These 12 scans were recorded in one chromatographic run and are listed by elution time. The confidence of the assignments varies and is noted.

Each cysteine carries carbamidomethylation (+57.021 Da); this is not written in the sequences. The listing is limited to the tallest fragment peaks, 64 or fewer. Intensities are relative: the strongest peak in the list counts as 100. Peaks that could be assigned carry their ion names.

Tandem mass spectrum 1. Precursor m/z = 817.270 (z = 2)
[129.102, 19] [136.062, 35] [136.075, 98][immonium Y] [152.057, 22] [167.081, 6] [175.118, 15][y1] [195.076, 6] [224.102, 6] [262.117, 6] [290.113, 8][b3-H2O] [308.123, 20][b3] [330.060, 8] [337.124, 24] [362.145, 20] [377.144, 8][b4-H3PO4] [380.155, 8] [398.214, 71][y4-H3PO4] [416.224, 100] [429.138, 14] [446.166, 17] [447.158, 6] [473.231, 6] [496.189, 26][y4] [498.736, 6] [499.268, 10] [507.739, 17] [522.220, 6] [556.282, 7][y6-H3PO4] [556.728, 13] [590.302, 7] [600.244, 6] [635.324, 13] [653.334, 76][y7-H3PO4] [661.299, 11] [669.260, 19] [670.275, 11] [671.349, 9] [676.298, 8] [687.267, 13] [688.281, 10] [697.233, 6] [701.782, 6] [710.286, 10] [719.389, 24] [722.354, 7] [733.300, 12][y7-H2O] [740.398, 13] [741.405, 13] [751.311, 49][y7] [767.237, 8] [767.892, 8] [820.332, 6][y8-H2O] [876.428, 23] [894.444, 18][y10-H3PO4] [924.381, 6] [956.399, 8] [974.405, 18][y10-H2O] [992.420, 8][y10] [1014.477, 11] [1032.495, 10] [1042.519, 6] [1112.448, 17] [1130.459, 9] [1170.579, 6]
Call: SGYS[Phospho]S[Phospho]PGSPGTPGS[Phospho]R
Confidence in the match: 0.55
Alternative assignments: SGYS[Phospho]S[Phospho]PGSPGT[Phospho]PGSR (confidence 0.15); SGYSS[Phospho]PGS[Phospho]PGTPGS[Phospho]R (confidence 0.10); SGYS[Phospho]SPGS[Phospho]PGTPGS[Phospho]R (confidence 0.05)

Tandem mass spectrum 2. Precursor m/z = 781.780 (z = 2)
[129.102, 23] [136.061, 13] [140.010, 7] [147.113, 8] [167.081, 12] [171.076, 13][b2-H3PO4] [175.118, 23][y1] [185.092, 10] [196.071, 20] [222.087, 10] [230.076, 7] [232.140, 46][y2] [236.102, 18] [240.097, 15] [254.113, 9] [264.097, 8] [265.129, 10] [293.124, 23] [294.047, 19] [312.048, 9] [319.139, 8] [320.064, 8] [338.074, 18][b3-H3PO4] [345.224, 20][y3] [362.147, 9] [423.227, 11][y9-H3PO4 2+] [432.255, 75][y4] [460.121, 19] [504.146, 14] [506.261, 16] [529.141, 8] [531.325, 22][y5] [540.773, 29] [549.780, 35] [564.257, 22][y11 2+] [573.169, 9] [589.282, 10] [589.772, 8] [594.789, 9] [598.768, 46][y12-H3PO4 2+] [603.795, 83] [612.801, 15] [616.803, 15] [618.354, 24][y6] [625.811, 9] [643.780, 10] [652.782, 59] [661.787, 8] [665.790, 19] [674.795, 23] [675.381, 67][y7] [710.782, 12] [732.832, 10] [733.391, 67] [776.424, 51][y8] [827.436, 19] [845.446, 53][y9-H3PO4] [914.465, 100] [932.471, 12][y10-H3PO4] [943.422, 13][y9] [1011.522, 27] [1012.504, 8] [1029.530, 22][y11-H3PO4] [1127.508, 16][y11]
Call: TS[Phospho]S[Phospho]PSS[Phospho]TGSVSLGR
Confidence in the match: 0.70
Alternative assignments: T[Phospho]SS[Phospho]PSS[Phospho]TGSVSLGR (confidence 0.25)

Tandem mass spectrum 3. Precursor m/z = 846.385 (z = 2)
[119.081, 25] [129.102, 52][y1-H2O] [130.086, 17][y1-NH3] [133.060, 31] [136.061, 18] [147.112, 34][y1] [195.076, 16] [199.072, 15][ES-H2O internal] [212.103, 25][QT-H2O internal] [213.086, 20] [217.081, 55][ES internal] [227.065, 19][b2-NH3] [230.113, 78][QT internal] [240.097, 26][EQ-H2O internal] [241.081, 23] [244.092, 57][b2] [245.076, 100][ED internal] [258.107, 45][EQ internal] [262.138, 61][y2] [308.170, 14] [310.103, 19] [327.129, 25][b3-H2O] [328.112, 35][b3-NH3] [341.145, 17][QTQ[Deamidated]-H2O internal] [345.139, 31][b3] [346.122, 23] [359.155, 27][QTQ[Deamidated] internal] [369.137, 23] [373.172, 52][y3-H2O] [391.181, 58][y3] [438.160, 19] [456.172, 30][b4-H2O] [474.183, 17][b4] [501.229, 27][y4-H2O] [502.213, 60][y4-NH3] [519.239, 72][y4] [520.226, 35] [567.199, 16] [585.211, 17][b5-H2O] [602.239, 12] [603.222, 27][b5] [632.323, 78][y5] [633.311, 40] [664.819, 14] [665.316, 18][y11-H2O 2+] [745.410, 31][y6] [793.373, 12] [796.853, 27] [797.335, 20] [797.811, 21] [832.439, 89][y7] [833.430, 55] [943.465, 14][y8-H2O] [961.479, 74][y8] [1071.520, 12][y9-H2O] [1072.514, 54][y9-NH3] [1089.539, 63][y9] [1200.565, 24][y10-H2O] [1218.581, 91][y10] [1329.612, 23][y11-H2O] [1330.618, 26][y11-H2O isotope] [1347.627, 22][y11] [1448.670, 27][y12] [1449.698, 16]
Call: DQTQ[Deamidated]EQESLLQEDK
Confidence in the match: 0.98
Alternative assignments: none close

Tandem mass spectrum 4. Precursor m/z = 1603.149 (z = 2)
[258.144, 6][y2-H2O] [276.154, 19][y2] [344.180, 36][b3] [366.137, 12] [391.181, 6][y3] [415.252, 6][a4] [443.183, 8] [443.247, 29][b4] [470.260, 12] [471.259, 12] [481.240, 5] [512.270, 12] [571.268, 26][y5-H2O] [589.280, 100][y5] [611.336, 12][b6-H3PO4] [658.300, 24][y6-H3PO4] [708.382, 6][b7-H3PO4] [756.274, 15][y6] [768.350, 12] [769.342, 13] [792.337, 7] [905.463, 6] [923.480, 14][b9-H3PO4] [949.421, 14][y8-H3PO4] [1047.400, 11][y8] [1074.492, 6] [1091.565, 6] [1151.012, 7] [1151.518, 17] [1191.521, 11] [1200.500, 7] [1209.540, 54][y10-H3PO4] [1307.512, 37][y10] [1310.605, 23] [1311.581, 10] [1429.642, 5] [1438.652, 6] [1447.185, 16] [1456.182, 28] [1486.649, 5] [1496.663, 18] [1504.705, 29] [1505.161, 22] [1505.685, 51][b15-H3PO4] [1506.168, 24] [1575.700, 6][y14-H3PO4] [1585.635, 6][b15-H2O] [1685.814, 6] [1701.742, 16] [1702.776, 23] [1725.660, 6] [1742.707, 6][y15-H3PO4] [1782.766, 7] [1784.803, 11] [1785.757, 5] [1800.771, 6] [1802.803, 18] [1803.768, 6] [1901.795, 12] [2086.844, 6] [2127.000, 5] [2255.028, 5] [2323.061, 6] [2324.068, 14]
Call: TLEVVS[Phospho]PSQSVTGS[Phospho]AGHTPYYQS[Phospho]PTDEK
Confidence in the match: 0.45
Alternative assignments: TLEVVSPS[Phospho]QSVTGS[Phospho]AGHTPYYQS[Phospho]PTDEK (confidence 0.20); TLEVVS[Phospho]PSQS[Phospho]VTGSAGHTPYYQS[Phospho]PTDEK (confidence 0.10); TLEVVS[Phospho]PSQSVT[Phospho]GSAGHTPYYQS[Phospho]PTDEK (confidence 0.05); another sequence or form (confidence 0.20)

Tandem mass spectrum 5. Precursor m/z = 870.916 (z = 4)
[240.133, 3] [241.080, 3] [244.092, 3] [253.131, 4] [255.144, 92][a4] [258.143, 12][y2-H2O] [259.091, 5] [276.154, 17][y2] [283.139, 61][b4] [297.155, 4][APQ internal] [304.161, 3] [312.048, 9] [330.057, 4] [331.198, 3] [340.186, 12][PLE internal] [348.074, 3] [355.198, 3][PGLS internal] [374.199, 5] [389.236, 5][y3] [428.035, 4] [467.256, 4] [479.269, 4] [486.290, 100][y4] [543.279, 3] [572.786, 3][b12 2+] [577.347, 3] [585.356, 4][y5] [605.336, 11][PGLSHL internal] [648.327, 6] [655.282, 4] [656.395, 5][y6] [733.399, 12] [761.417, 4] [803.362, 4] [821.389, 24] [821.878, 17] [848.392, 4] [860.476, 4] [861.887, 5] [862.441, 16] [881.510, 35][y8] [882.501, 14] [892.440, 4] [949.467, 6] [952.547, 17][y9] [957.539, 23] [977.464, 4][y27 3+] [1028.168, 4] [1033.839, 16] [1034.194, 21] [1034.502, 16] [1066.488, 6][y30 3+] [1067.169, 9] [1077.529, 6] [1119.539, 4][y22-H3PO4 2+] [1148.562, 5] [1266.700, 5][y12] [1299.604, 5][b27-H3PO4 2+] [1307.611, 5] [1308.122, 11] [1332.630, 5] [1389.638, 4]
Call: GPGAPGLSHLQESQAGS[Phospho]DTDVEEGKAPQAVPLEK as its M+1 isotope
Confidence in the match: 0.40
Alternative assignments: GPGAPGLSHLQES[Phospho]QAGSDTDVEEGKAPQAVPLEK as its M+1 isotope (confidence 0.30); GPGAPGLSHLQESQAGSDT[Phospho]DVEEGKAPQAVPLEK as its M+1 isotope (confidence 0.20); another sequence or form (confidence 0.10)

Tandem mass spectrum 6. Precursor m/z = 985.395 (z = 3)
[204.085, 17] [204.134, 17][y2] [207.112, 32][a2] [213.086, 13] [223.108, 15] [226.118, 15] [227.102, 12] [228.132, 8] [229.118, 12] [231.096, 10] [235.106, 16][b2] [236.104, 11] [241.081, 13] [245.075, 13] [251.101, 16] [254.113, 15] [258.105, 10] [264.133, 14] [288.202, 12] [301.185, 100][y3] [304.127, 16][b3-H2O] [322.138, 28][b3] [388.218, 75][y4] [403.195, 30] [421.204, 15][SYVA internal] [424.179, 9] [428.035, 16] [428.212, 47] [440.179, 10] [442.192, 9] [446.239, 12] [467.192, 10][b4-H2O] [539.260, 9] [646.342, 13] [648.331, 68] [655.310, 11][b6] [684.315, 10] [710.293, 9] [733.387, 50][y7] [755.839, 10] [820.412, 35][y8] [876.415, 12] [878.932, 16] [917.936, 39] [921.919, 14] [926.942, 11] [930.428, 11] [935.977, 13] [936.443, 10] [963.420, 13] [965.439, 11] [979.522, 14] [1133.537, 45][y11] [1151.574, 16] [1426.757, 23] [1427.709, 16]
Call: AYSYVASS[Phospho]S[Phospho]PPLS[Phospho]PSSPSESPTFSPGK
Confidence in the match: 0.15
Alternative assignments: AYSYVASS[Phospho]S[Phospho]PPLSPSS[Phospho]PSESPTFSPGK (confidence 0.15); AYSYVAS[Phospho]SS[Phospho]PPLS[Phospho]PSSPSESPTFSPGK (confidence 0.15); AYSYVAS[Phospho]SS[Phospho]PPLSPSS[Phospho]PSESPTFSPGK (confidence 0.15); another sequence or form (confidence 0.40)

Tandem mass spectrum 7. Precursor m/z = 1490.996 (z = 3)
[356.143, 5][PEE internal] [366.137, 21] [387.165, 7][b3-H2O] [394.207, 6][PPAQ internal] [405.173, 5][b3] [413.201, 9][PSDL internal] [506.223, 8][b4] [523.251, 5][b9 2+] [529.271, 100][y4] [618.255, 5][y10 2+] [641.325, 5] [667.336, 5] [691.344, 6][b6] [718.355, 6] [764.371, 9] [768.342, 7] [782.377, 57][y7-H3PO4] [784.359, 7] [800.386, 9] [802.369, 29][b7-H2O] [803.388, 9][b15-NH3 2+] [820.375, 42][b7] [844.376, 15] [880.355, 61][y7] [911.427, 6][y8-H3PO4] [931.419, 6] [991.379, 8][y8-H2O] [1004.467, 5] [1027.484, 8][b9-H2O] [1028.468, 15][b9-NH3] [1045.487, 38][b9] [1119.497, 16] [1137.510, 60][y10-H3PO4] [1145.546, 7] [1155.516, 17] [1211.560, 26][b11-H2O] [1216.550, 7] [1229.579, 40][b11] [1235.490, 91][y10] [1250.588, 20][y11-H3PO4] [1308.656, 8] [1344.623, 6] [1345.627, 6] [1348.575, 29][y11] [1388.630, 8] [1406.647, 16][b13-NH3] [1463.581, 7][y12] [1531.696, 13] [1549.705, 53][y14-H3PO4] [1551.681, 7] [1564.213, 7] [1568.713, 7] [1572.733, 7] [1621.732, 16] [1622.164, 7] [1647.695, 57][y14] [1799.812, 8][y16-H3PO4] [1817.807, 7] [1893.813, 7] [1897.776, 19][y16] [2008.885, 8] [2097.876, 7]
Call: EFQTGKEPQPSPPAQETGYSTLAQSYPSDLPEEPSS[Phospho]PQER as its M+1 isotope
Confidence in the match: 0.70
Alternative assignments: EFQTGKEPQPSPPAQETGYSTLAQSYPSDLPEEPS[Phospho]SPQER as its M+1 isotope (confidence 0.15); another sequence or form (confidence 0.15)

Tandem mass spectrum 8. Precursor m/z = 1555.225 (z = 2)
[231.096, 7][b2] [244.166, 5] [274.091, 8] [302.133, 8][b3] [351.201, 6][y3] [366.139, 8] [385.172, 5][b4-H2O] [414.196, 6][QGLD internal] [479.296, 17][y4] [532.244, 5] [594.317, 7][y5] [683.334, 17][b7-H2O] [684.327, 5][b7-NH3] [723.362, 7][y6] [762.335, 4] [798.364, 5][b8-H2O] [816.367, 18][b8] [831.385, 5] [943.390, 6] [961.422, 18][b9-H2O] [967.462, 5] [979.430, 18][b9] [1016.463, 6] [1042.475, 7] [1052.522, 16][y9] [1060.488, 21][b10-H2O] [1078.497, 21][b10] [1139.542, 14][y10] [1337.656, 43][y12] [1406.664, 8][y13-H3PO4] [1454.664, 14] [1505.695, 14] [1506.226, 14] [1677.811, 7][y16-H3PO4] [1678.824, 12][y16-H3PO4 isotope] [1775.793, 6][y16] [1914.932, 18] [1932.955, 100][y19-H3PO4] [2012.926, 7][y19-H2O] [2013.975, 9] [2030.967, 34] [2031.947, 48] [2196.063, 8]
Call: TEATQGLDYVPSAGTIS[Phospho]PTSSLEEDKGFK as its M+1 isotope
Confidence in the match: 0.95
Alternative assignments: none close

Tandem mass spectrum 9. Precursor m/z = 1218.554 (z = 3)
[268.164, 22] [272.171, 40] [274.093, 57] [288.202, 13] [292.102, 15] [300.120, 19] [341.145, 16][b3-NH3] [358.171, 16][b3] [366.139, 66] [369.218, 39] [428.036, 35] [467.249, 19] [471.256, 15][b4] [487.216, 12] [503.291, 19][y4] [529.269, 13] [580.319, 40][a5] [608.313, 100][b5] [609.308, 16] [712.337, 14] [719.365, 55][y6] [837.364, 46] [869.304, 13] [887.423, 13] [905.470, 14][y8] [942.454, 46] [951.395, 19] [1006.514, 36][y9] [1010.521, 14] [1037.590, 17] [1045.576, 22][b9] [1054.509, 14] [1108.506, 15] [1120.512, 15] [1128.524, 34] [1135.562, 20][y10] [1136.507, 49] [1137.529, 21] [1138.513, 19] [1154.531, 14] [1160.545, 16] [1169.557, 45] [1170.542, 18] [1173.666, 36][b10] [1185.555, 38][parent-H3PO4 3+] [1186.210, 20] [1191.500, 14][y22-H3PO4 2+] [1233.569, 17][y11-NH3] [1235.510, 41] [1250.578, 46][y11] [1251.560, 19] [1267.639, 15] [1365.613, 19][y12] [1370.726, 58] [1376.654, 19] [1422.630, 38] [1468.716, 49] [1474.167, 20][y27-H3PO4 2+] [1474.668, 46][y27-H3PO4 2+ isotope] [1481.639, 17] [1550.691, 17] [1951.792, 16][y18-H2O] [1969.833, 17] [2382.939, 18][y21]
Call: TQQLHPVLQKPS[Phospho]VFGDDSDDDDETSVSESLQR as its M+1 isotope
Confidence in the match: 0.55
Alternative assignments: TQQLHPVLQKPSVFGDDS[Phospho]DDDDETSVSESLQR as its M+1 isotope (confidence 0.30)

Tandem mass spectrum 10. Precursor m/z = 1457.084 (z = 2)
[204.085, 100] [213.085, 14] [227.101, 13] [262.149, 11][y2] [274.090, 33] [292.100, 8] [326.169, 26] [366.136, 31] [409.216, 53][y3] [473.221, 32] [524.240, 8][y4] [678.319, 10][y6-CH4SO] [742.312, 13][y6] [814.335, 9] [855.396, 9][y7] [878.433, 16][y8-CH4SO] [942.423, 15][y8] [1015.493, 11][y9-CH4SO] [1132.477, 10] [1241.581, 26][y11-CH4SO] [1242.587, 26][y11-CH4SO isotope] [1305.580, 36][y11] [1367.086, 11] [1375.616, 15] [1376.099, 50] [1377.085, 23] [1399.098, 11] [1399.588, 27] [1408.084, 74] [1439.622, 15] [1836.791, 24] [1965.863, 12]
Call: SEQSSMSIEFGQES[Phospho]PEHSLAM[Oxidation]DFSR as its M+1 isotope
Confidence in the match: 0.50
Alternative assignments: S[Phospho]EQSSMSIEFGQESPEHSLAM[Oxidation]DFSR as its M+1 isotope (confidence 0.20); SEQS[Phospho]SMSIEFGQESPEHSLAM[Oxidation]DFSR as its M+1 isotope (confidence 0.05); SEQSS[Phospho]MSIEFGQESPEHSLAM[Oxidation]DFSR as its M+1 isotope (confidence 0.05); another sequence or form (confidence 0.20)

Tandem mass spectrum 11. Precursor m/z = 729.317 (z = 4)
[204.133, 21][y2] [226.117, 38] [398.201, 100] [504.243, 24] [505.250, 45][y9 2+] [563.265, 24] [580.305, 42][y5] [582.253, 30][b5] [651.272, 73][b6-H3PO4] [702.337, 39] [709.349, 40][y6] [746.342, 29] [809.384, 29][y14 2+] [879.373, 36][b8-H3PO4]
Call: ESVHES[Phospho]IDTMSPMHKN[Deamidated]GDKEFQTGK as its M+1 isotope
Confidence in the match: 0.85
Alternative assignments: another sequence or form (confidence 0.15)

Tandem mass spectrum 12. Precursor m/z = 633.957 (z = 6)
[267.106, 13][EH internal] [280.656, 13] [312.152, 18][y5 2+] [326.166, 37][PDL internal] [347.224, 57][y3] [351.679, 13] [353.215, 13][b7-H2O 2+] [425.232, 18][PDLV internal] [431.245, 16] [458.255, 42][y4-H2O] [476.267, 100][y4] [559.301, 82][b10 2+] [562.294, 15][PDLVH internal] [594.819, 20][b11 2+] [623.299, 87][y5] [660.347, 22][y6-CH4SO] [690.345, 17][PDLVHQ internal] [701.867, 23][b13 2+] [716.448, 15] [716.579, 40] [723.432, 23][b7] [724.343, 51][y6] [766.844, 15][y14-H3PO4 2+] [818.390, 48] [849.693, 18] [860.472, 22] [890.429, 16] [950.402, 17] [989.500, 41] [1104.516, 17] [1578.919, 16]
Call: VAKPDLVHQEAVDKEESYESSGEHES[Phospho]LTM[Oxidation]ESLK as its M+1 isotope
Confidence in the match: 0.35
Alternative assignments: VAKPDLVHQEAVDKEESYES[Phospho]SGEHESLTM[Oxidation]ESLK as its M+1 isotope (confidence 0.25); VAKPDLVHQEAVDKEESYESS[Phospho]GEHESLTM[Oxidation]ESLK as its M+1 isotope (confidence 0.25); another sequence or form (confidence 0.15)

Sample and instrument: The study's record names Macaca mulatta and Rattus norvegicus. Experimental condition: material: dorsolateral prefrontal cortex; time: 15.5 years of age; age group: young; extract: heat-stable fraction, TiO2 phosphopeptide enrichment. Proteolysis was carried out with trypsin. Recorded on Q Exactive.